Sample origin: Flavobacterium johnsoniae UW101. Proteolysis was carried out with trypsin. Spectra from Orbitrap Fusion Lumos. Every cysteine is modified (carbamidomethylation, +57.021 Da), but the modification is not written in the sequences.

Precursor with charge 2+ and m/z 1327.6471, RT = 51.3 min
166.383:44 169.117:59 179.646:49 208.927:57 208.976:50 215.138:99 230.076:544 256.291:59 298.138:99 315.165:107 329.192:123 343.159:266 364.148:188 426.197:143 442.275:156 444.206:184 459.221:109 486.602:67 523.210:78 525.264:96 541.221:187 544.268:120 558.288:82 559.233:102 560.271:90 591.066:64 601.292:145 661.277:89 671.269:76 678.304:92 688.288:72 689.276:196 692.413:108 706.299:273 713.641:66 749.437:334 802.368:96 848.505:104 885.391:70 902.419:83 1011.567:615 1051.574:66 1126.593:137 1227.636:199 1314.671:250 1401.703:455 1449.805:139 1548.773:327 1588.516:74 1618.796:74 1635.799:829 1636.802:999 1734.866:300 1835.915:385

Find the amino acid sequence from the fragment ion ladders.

The precursor has m/z 1327.6471 and charge 2+, which gives a neutral mass of 2653.280 Da.

y ladder, starting at 19.018 for water plus a proton, read from the C-terminus:
y 329.192: +310.174 = a stretch that the mass alone does not identify
y 442.275: +113.083 = L/I
y 692.413: +250.138 = tentatively H + L/I, order unknown
y 749.437: +57.024 = G
y 848.505: +99.068 = V
y 1011.567: +163.062 = Y
y 1126.593: +115.026 = D
y 1227.636: +101.043 = T
y 1314.671: +87.035 = S
y 1401.703: +87.032 = S
y 1548.773: +147.070 = F
y 1635.799: +87.026 = S
y 1734.866: +99.067 = V
y 1835.915: +101.049 = T
Step from the last y ion to MH+: 818.37 = a stretch that the mass alone does not identify

b ions in order from the N-terminus, measured from a proton (1.007):
b2 230.076: +229.069 = tentatively D + N, order unknown
b3 343.159: +113.083 = L/I
b4 444.206: +101.047 = T
b5 559.233: +115.027 = D
b6 706.299: +147.066 = F

Given the precursor mass, the b ion at 706.299 and the y ion at 1835.915 break bonds that are 113.08 apart: L/I

Sequence with mass gaps: <229.069>LTDFLTVSFSSTDYVG<250.138>L<310.174>. L = Leu or Ile.

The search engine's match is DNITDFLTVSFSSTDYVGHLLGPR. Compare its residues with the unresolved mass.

The gap of 229.069 is DN, calculated 229.070.
The gap of 250.138 is HL, calculated 250.143.
The gap of 310.174 is GPR, calculated 310.175.
Peptide mass: 2653.302 Da (calculated).

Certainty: secure, 99%
What each peak is: [(215.138, "internal IT"), (230.076, "b2"), (315.165, "a3"), (329.192, "y3"), (343.159, "b3"), (364.148, "internal TDF"), (426.197, "b4-H2O"), (442.275, "y4"), (444.206, "b4"), (541.221, "b5-H2O"), (559.233, "b5"), (678.304, "a6"), (688.288, "b6-H2O"), (689.276, "b6-NH3"), (692.413, "y6"), (706.299, "b6"), (749.437, "y7"), (848.505, "y8"), (902.419, "b8-H2O"), (1011.567, "y9"), (1126.593, "y10"), (1227.636, "y11"), (1314.671, "y12"), (1401.703, "y13"), (1548.773, "y14"), (1635.799, "y15"), (1636.802, "y15 M+1"), (1734.866, "y16"), (1835.915, "y17")]